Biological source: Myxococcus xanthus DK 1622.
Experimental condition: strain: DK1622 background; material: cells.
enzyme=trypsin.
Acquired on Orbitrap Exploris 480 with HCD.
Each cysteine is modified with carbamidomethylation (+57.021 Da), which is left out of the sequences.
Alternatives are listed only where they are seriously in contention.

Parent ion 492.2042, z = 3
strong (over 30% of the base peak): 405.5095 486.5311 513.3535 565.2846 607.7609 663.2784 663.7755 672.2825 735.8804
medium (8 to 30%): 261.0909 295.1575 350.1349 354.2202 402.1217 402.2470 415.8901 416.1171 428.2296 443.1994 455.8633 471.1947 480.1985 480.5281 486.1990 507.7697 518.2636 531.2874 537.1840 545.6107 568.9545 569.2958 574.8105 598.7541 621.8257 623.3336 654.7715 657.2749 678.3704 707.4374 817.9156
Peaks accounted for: no ion series assigned
Putative peptide: no peptide assigned
Neutral mass: 1473.591 Da